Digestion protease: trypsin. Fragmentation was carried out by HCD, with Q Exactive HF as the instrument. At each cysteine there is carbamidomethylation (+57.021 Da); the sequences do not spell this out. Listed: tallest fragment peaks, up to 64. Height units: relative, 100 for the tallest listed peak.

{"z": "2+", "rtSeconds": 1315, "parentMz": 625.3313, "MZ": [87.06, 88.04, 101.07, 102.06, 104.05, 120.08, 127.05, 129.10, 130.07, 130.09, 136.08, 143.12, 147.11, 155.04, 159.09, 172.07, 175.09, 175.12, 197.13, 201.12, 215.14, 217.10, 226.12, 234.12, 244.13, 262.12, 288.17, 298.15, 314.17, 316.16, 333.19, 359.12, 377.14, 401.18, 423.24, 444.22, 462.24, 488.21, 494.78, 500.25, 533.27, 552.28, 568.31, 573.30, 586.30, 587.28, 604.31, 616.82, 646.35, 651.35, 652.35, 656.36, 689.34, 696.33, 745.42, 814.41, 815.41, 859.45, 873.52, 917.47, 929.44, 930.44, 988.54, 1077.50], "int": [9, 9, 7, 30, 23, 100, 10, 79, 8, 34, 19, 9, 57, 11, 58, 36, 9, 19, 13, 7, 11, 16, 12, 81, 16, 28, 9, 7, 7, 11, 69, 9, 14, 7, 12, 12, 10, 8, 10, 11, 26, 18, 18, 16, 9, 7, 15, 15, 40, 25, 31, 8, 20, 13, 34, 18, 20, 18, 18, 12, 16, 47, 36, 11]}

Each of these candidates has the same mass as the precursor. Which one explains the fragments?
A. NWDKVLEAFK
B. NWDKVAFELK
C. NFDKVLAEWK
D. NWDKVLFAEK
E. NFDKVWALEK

C; NFDKVLAEWK. The counts of b and y ions that match are 3 for A, 3 for B, 15 for C, 3 for D and 11 for E.

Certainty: 99%
What each peak is:
147.11: y1
333.19: y2
462.24: y3
533.27: y4
646.35: y5
745.42: y6
873.52: y7
988.54: y8
494.78: y8 2+
568.31: y9 2+
262.12: b2
377.14: b3
604.31: b5
917.47: b8
552.28: b9 2+
129.10: y1-H2O
130.09: y1-NH3
316.16: y2-NH3
444.22: y3-H2O
488.21: b4-NH3
586.30: b5-H2O
587.28: b5-NH3
87.06: a1
234.12: a2
616.82: precursor-NH3 2+
244.13: internal-DK
314.17: internal-LAE
500.25: internal-LAEW
88.04: immonium D
102.06: immonium E
120.08: immonium F
159.09: immonium W